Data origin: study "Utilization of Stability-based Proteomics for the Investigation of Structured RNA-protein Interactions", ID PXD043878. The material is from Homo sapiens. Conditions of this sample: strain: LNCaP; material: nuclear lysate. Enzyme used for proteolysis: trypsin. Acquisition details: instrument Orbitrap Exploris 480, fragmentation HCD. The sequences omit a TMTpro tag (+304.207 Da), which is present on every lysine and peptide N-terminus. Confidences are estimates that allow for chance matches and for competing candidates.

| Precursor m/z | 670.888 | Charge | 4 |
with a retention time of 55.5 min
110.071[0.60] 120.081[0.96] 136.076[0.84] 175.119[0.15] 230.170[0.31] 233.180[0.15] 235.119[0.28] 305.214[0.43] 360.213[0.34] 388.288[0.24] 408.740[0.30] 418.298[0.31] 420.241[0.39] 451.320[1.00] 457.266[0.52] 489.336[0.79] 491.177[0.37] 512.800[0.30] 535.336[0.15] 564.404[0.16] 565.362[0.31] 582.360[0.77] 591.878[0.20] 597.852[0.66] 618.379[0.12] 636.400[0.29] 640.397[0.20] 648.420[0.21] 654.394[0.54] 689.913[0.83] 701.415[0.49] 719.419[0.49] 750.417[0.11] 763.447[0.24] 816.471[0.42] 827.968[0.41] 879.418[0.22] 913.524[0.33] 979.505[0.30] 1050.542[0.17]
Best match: N[Deamidated]GKDLGLAFEIPPHMK
P(correct): 99%
PTMs: deamidation on N1
Elemental formula: C104[13C]21H201N23[15N]6O32S
Theoretical neutral mass: 2679.5240 Da
Share of listed intensity explained: 62%
Bonds covered: 12 of 15
Source protein: ATP-dependent RNA helicase DDX1 (DDX1, Q92499)
Protein positions: 208-223
Assigned peaks:
110.071[0.60][immonium H] 120.081[0.96][immonium F] 136.076[0.84][?] 175.119[0.15][?] 230.170[0.31][?] 233.180[0.15][?] 235.119[0.28][int. PH] 305.214[0.43][intact tag] 360.213[0.34][y3(2+)] 388.288[0.24][?] 408.740[0.30][y4(2+)] 418.298[0.31][?] 420.241[0.39][b1] 451.320[1.00][y1] 457.266[0.52][y5(2+)] 489.336[0.79][?] 491.177[0.37][?] 512.800[0.30][b4(2+)] 535.336[0.15][?] 564.404[0.16][?] 565.362[0.31][?] 582.360[0.77][y2] 591.878[0.20][?] 597.852[0.66][b6(2+)] 618.379[0.12][?] 636.400[0.29][?] 640.397[0.20][?] 648.420[0.21][?] 654.394[0.54][b7(2+)] 689.913[0.83][b8(2+)] 701.415[0.49][?] 719.419[0.49][y3] 750.417[0.11][?] 763.447[0.24][b9(2+)] 816.471[0.42][y4] 827.968[0.41][b10(2+)] 879.418[0.22][?] 913.524[0.33][y5] 979.505[0.30][?] 1050.542[0.17][?]